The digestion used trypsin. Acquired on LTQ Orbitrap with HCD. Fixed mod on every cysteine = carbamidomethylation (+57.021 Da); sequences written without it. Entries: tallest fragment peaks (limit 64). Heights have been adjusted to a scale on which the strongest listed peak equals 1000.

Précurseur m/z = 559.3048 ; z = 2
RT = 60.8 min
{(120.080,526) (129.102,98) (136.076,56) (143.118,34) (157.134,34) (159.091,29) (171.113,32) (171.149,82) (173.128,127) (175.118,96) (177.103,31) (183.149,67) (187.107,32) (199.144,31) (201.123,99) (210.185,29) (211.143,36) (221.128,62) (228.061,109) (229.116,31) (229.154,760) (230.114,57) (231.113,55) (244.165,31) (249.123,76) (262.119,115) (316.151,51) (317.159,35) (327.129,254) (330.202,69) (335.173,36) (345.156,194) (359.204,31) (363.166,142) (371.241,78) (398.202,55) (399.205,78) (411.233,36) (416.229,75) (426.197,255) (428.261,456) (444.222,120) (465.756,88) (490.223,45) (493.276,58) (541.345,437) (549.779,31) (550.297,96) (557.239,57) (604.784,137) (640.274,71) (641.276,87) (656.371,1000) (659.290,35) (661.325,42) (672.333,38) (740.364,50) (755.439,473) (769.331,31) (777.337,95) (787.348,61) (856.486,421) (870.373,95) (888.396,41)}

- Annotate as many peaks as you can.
  120.080: imm. F
143.118: internal IG-28
171.113: internal IG
173.128: internal TV-28
175.118: y1
201.123: internal TV
221.128: internal FT-28
229.116: internal DI
231.113: internal FT-18
249.123: internal FT
262.119: b3
316.151: internal TVD
335.173: a4
345.156: b4-18
363.166: b4
371.241: y3
411.233: y4-17
428.261: y4
444.222: b5-18
493.276: y9-18^2+
541.345: y5
550.297: p-18^2+
656.371: y6
672.333: b7-18
755.439: y7
856.486: y8

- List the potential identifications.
  GGFTVDIGPVR
Reliability: very high
Alternative assignments: n/a

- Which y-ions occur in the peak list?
  y1, y3, y4, y5, y6, y7 and y8.

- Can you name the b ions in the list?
  b3 and b4.